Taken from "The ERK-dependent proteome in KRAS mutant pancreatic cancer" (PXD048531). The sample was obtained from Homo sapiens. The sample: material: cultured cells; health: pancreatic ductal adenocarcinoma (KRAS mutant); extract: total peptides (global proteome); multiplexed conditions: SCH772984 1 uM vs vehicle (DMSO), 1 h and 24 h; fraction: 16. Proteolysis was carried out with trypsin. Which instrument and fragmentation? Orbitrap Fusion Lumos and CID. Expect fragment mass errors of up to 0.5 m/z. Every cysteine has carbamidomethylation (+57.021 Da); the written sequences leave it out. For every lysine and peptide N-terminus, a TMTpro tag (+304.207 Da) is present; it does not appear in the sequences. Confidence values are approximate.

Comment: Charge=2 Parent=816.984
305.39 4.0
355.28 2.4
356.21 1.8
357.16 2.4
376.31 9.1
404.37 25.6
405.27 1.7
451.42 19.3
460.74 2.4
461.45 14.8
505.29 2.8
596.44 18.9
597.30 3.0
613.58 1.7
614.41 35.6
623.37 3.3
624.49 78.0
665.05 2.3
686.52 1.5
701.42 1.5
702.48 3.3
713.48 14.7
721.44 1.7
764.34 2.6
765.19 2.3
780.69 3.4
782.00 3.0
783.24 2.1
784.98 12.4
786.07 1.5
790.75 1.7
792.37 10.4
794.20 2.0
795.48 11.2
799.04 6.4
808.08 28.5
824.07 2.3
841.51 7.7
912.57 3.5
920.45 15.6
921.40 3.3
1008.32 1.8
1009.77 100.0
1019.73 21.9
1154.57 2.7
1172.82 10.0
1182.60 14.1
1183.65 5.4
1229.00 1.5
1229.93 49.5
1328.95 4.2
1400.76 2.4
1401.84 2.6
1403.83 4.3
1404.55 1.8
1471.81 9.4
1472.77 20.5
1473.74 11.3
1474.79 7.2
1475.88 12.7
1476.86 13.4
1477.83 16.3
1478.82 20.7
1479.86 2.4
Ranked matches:
1. VGYPAQVYK | 99%
Mods: only the fixed ones | Formula: C65[13C]14H123N13[15N]4O19 | Calculated mass: 1631.9532 Da | Intensity explained: 69% | Bonds covered: 8 of 8 | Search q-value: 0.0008 | Protein's organism: Homo sapiens | Order taken from the database: none
Peak annotations: 451.42 [y1], 614.41 [y2], 713.48 [y3], 841.51 [y4], 912.57 [y5], 1009.77 [y6], 1172.82 [y7], 1229.93 [y8], 404.37 [b1], 461.45 [b2], 624.49 [b3], 721.44 [b4], 792.37 [b5], 920.45 [b6], 1019.73 [b7], 1182.60 [b8], 376.31 [a1], 596.44 [a3 or y2-H2O], 808.08 [precursor-H2O^2+], 405.27 [b1 isotope], 921.40 [b6 isotope], 1183.65 [b8 isotope]